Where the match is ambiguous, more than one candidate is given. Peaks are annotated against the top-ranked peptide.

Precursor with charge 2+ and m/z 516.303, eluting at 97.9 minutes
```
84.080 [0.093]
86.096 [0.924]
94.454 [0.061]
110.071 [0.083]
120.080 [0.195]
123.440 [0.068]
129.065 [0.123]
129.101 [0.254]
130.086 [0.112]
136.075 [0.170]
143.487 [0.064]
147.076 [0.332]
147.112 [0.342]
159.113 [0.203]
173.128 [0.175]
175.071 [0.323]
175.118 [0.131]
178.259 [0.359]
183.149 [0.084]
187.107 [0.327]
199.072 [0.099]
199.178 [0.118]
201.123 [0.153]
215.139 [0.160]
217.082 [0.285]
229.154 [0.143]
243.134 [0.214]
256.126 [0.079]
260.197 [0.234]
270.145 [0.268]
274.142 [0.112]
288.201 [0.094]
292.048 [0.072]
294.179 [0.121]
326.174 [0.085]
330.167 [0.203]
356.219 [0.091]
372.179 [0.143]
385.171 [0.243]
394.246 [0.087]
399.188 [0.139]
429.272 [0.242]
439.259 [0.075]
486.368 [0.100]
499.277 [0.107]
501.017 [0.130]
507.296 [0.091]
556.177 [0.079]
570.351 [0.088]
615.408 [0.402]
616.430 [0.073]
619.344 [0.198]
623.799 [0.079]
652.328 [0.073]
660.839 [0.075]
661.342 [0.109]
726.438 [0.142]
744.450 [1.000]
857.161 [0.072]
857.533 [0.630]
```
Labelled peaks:
84.080: K-NH3 immonium
86.096: L/I immonium
129.101: y1-H2O
130.086: y1-NH3
147.076: a2
147.112: y1
173.128: SL-CO internal
175.071: b2
201.123: SL internal
215.139: LE-CO internal
243.134: LE internal
260.197: y2
270.145: b3-H2O
330.167: SLE internal
356.219: ELL internal
372.179: LEE internal
399.188: b4-H2O
429.272: y7(2+)
486.368: y4
507.296: prec-H2O(2+)
615.408: y5
726.438: y6-H2O
744.450: y6
857.533: y7
Peptide: SSLEELLLK (0.99)
Modified residues: none; Elemental formula: C46H82N10O16; Calculated monoisotopic mass: 1030.5910 Da; Intensity explained: 60%; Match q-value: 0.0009

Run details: Experimental condition: organism: Saccharomyces cerevisiae. The protease used was trypsin. Ion dissociation was performed by HCD.